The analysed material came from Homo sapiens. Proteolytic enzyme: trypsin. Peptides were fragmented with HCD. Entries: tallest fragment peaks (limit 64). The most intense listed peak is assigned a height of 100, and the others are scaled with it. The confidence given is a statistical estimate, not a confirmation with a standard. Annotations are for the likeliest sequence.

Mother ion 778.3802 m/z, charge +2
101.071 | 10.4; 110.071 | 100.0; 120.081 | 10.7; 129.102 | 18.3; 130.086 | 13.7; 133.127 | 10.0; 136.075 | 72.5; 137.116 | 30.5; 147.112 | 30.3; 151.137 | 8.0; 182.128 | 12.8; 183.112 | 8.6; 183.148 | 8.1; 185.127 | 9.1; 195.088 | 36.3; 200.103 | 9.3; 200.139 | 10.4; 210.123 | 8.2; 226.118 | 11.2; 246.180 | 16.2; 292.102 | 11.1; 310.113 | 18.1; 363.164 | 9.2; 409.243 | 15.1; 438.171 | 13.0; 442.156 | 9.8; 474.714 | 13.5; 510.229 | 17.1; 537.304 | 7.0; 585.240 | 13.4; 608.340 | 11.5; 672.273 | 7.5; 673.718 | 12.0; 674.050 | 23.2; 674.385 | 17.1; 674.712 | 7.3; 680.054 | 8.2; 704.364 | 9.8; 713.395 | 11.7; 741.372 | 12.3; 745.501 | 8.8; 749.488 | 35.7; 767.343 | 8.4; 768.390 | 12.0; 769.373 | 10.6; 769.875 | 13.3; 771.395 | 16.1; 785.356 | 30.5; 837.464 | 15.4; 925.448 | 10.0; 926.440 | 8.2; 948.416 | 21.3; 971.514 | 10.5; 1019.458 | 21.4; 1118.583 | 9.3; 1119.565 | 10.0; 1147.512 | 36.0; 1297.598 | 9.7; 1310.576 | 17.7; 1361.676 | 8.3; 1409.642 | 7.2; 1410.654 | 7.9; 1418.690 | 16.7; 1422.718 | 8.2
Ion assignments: [(147.112, "y(1)"), (246.180, "y(2)"), (409.243, "y(3)"), (537.304, "y(4)"), (608.340, "y(5)"), (771.395, "y(6)"), (971.514, "y(8)"), (1118.583, "y(9)"), (1361.676, "y(11)"), (1418.690, "y(12)"), (195.088, "b(2)"), (310.113, "b(3)"), (438.171, "b(4)"), (585.240, "b(5)"), (672.273, "b(6)"), (785.356, "b(7)"), (948.416, "b(8)"), (474.714, "b(8)^2+"), (1019.458, "b(9)"), (510.229, "b(9)^2+"), (1147.512, "b(10)"), (1310.576, "b(11)"), (1409.642, "b(12)"), (129.102, "y(1)-H2O"), (130.086, "y(1)-NH3"), (292.102, "b(3)-H2O"), (767.343, "b(7)-H2O"), (769.373, "precursor-H2O^2+"), (769.875, "precursor-NH3^2+"), (200.103, "internal-AQ"), (363.164, "internal-QFS"), (101.071, "Imm-Q"), (110.071, "Imm-H"), (120.081, "Imm-F"), (136.075, "Imm-Y"), (1410.654, "b(12) isotope")]
Match: HGDQFSLYAQYVK
Reliability: firm, 99%
Elemental formula: C72H102N18O21
Bonds covered: 12 of 12
Protein: Rho guanine nucleotide exchange factor 40 (ARHGEF40, Q8TER5)
Position in protein: 1162-1174
Taxon: Homo sapiens
Precursor neutral mass: 1554.746 Da
Order not shown by the fragments: none